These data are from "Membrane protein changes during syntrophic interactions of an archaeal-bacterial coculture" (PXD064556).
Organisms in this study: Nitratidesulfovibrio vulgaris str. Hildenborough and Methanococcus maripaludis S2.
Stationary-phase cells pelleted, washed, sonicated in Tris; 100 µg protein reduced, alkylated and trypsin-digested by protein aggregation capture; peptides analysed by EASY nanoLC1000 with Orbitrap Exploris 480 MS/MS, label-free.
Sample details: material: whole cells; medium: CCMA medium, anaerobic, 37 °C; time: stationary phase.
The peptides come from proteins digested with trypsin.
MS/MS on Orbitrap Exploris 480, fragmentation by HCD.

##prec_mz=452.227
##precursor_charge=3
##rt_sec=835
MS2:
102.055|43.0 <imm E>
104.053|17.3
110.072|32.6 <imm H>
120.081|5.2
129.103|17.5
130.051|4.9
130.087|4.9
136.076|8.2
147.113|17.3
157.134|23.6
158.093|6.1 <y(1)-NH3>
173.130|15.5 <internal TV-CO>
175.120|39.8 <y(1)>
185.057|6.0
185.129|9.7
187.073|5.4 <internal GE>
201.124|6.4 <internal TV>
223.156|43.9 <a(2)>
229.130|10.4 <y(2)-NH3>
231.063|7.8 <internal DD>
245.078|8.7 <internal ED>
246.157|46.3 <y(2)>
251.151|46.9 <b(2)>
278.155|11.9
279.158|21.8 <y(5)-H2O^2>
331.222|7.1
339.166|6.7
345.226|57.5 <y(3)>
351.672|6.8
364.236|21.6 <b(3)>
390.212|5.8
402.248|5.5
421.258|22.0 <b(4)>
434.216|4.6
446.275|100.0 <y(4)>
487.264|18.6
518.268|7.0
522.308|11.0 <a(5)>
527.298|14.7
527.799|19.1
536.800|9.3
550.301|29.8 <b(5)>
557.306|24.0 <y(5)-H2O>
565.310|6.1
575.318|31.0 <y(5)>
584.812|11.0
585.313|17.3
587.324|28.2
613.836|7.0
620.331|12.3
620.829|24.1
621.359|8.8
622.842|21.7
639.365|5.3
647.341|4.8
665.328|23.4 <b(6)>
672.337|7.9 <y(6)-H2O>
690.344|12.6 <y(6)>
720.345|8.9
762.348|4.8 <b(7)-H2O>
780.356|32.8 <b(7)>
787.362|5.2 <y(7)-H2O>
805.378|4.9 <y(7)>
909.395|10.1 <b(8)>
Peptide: HILGEDDETVAR 99%
Chemical formula: C56H91N17O22
Monoisotopic mass: 1353.6525 Da
Bonds covered: 10 of 11
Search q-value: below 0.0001
Protein: Triosephosphate isomerase (tpiA, Q72BF9)
Protein positions: 102-113
Neutral mass: 1353.659 Da